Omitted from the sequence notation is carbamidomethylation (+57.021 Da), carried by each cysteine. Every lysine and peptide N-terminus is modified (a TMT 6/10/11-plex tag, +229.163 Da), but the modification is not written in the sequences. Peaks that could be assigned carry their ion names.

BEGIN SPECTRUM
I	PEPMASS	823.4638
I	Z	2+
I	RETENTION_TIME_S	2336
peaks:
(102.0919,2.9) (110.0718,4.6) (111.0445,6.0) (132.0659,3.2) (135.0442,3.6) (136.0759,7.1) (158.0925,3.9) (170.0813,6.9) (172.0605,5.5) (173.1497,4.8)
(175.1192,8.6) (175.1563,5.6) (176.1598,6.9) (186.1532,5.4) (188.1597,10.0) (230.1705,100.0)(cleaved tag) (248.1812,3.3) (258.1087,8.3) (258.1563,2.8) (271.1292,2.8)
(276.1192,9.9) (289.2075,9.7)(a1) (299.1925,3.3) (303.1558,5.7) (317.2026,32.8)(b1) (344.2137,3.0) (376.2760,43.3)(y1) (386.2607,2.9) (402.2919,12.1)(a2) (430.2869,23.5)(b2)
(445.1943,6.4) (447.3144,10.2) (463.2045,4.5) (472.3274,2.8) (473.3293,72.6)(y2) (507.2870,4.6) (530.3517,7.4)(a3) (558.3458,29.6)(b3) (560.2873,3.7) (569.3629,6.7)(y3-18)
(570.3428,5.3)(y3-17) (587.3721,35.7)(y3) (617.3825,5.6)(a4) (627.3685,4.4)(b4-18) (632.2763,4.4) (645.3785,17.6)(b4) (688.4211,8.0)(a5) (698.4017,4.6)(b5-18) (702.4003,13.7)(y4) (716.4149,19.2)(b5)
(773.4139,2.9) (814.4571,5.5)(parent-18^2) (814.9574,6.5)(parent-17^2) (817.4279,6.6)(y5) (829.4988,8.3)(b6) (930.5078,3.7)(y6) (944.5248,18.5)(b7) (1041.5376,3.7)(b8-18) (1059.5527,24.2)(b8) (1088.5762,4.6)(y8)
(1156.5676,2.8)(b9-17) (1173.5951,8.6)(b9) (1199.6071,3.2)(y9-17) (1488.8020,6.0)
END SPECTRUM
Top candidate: SLQSALDDNPK
Estimated confidence: 99%
Not ruled out: none
PTMs: only the fixed ones; Theoretical neutral mass: 1644.9088 Da; Precursor mass error: +2.6 ppm; Species: Mus musculus; Order taken from the database: none

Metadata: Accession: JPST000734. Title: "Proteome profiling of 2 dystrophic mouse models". Taxonomy: Mus musculus. The sample: strain: C57BL/6 background; material: tibialis anterior muscle; health: mixed: healthy and Duchenne muscular dystrophy models; multiplexed genotypes: wild type, mdx, mdx52 (3 mice each); fraction: IEF fraction 33. The proteins were cleaved with trypsin. The instrument was Q Exactive, and the fragmentation method was HCD.